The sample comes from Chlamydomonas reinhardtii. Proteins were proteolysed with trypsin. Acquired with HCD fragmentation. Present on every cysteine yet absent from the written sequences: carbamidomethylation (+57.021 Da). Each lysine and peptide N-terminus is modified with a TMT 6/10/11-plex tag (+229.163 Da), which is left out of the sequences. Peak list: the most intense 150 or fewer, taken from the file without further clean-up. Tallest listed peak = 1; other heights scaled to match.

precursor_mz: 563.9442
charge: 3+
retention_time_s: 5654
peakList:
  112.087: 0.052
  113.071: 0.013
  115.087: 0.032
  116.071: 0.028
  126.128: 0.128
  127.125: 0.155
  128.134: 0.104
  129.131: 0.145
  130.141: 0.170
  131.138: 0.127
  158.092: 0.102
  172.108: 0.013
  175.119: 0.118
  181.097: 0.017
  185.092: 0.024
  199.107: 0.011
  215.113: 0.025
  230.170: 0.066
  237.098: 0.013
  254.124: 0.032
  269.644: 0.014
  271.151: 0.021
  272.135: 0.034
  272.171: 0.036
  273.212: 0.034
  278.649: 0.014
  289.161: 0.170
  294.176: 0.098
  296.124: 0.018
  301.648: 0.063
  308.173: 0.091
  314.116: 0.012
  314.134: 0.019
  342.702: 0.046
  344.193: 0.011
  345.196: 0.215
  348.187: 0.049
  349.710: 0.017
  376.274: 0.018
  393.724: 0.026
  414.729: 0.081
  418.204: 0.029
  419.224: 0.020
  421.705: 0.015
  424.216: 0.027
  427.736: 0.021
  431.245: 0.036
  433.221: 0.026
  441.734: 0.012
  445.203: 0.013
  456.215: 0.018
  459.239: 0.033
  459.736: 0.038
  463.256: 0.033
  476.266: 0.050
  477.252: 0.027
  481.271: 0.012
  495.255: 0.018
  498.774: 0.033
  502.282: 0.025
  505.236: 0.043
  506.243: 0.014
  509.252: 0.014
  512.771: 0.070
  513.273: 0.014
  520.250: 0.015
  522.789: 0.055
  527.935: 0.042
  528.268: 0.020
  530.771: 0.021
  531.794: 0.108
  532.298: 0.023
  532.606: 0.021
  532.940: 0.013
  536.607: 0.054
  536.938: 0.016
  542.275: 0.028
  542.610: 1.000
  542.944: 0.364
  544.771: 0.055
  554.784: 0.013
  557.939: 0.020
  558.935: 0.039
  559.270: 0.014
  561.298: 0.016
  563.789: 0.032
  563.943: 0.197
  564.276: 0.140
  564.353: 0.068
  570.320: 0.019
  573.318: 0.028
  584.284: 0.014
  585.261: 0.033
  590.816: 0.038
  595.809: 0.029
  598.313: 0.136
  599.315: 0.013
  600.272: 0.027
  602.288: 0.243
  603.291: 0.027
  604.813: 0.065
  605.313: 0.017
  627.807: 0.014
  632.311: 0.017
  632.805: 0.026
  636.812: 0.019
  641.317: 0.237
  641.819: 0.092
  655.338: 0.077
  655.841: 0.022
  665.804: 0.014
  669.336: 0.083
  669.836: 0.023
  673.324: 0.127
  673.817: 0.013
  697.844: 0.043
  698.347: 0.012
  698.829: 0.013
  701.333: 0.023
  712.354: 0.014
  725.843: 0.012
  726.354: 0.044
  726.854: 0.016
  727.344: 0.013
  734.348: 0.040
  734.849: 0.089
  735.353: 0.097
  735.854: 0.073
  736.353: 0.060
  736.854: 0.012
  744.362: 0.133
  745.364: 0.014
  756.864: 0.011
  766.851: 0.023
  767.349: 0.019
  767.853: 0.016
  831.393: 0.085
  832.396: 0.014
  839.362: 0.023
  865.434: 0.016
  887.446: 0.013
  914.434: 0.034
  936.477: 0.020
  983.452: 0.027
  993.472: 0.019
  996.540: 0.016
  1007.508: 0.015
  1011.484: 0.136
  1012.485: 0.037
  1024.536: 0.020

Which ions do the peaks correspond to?
ion	m/z
y1 +R	175.12
y3 +GG	289.16
y4 +E	418.20
y5 +S	505.24
y6 +P	602.29
y6++	301.65
y7 +A	673.32
y8 +A	744.36
y9 +S	831.39
b1 +D	345.20
b2 +N	459.24
b3++ +R	308.17
b7++	509.25
b8++ +A	544.77
b10++ +PS	636.81
b11++ +E	701.33
y1-NH3	158.09
y2-NH3	215.11
y3-H2O	271.15
y3-NH3	272.14
y6-NH3	585.26
y8-H2O	726.35
y10-CH4SO	914.43
y11-CH4SO	1011.48
b3-NH3	598.31
b4-NH3++	348.19
b5-NH3++	421.71
b8-CH4SO	1024.54
b10-H2O++	627.81
a2	431.25
precursor-CH4SO+++	542.61
precursor-H2O+++	557.94
precursor+++	563.94
int(PSE-H2O)	296.12
int(PSE)	314.13
immonium R-NH3	112.09
whole tag	230.17
reporter	126.13
reporter	127.13
reporter	128.13
reporter	129.13
reporter	130.14
reporter	131.14
y5 isotope	506.24
precursor-CH4SO+++ isotope	542.94
precursor+++ isotope	564.28
b3-NH3 isotope	599.32
y6 isotope	603.29
y8 isotope	745.36
y9 isotope	832.40
y11-CH4SO isotope	1012.49

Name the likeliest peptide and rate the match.
DNRPM(ox)SAAPSEGGR - confident, 99%

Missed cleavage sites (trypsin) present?
Count: 0.